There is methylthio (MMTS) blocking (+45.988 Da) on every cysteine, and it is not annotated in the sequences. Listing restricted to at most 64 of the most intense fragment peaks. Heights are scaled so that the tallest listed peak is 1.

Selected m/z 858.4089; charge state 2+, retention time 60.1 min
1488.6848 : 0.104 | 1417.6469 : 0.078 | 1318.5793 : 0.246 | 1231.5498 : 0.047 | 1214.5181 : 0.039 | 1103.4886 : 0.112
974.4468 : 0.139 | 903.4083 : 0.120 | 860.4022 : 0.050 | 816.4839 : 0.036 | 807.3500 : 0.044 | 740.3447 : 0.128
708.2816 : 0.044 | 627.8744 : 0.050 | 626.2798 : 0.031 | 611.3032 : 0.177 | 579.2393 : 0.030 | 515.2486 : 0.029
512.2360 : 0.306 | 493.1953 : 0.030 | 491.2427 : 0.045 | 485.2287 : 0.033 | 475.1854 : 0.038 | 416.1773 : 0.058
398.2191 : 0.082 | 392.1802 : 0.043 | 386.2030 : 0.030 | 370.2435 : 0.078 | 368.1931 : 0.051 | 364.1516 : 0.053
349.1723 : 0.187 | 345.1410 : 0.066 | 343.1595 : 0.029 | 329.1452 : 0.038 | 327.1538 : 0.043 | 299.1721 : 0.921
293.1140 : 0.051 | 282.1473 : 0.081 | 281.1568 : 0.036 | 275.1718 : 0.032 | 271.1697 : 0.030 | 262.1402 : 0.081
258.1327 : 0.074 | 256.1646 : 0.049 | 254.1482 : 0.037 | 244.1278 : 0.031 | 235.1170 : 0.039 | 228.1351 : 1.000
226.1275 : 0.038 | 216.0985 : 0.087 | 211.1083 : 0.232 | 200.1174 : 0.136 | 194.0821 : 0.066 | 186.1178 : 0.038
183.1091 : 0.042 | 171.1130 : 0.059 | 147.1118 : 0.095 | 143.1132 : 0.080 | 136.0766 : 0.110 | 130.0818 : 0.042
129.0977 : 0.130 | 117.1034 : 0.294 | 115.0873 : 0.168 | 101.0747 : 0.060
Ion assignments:
- y1, 147.1118
- y2, 262.1402
- y3, 349.1723
- y4, 512.2360
- y5, 611.3032
- y6, 740.3447
- y7, 903.4083
- y8, 974.4468
- y9, 1103.4886
- y10, 1231.5498
- y11, 1318.5793
- y12, 1417.6469
- y13, 1488.6848
- b2, 228.1351
- b3, 299.1721
- y2-H2O, 244.1278
- y10-NH3, 1214.5181
- b2-NH3, 211.1083
- b3-H2O, 281.1568
- b3-NH3, 282.1473
- AV internal, 171.1130
- SQ internal, 216.0985
- YE internal, 293.1140
- QEA internal, 329.1452
- SQE internal, 345.1410
- EAY internal, 364.1516
- QAVS internal, 386.2030
- YEV internal, 392.1802
- SQEA internal, 416.1773
- EAYE internal, 493.1953
- Imm-Y, 136.0766
Best candidate: VQAVSQEAYEVYSDK [confident]
Modifications: none
Calculated monoisotopic mass: 1714.8050 Da
Precursor error: -1.0 ppm
Matched intensity: 70%
Bond coverage: 13 of 14
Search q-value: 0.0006
Observed mass: 1714.803 Da
Order taken from the database: V1-Q2

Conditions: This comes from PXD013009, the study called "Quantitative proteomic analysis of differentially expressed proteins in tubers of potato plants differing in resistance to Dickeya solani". The sample under study is from Solanum tuberosum. Sample details: material: tuber tissue. Digestion: trypsin. Data were collected on Q Exactive.